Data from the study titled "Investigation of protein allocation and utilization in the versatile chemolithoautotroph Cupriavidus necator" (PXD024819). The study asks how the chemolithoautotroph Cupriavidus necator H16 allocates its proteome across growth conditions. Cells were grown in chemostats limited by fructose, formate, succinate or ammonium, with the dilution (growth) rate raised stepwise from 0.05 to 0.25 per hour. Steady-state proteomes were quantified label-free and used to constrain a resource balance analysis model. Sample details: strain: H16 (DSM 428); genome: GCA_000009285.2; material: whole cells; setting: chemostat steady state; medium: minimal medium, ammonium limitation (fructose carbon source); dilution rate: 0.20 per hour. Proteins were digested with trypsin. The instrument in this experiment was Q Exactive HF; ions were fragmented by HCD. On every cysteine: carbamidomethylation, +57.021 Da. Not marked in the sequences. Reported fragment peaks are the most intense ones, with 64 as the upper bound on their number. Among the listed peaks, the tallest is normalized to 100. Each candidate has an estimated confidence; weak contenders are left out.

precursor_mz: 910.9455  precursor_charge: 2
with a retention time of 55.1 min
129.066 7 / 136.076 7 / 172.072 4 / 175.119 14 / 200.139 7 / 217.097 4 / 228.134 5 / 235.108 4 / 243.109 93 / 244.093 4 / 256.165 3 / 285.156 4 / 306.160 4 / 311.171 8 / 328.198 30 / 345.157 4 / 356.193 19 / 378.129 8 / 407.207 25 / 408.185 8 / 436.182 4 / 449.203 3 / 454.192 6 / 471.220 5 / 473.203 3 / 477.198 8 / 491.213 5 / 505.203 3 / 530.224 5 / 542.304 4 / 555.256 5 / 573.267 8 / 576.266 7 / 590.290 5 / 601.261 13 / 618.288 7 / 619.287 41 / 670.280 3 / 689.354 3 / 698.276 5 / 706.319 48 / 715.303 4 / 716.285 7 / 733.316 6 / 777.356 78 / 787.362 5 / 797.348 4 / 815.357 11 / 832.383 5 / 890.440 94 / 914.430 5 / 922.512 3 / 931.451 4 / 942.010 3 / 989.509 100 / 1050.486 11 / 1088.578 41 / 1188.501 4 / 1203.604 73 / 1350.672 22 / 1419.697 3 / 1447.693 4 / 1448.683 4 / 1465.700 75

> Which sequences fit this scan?
AGNLN(+0.98)FDVVIASPDTMR (99%)

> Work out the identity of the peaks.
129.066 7 b2 / 136.076 7 ? / 172.072 4 int GN / 175.119 14 y1 / 200.139 7 int NL-CO / 217.097 4 ? / 228.134 5 int NL / 235.108 4 ? / 243.109 93 b3 / 244.093 4 ? / 256.165 3 ? / 285.156 4 int GNL / 306.160 4 y2 / 311.171 8 ? / 328.198 30 a4 / 345.157 4 ? / 356.193 19 b4 / 378.129 8 int N(+0.98)FD / 407.207 25 y3 / 408.185 8 ? / 436.182 4 ? / 449.203 3 ? / 454.192 6 b5-NH3 / 471.220 5 b5 / 473.203 3 ? / 477.198 8 int N(+0.98)FDV / 491.213 5 int LN(+0.98)FD / 505.203 3 y4-NH3 / 530.224 5 ? / 542.304 4 ? / 555.256 5 ? / 573.267 8 ? / 576.266 7 ? / 590.290 5 a6 / 601.261 13 b6-NH3 / 618.288 7 b6 / 619.287 41 y5 / 670.280 3 ? / 689.354 3 ? / 698.276 5 ? / 706.319 48 y6 / 715.303 4 b7-H2O / 716.285 7 b7-NH3 / 733.316 6 b7 / 777.356 78 y7 / 787.362 5 ? / 797.348 4 ? / 815.357 11 b8-NH3 / 832.383 5 b8 / 890.440 94 y8 / 914.430 5 b9-NH3 / 922.512 3 ? / 931.451 4 b9 / 942.010 3 ? / 989.509 100 y9 / 1050.486 11 ? / 1088.578 41 y10 / 1188.501 4 ? / 1203.604 73 y11 / 1350.672 22 y12 / 1419.697 3 ? / 1447.693 4 y13-H2O / 1448.683 4 y13-NH3 / 1465.700 75 y13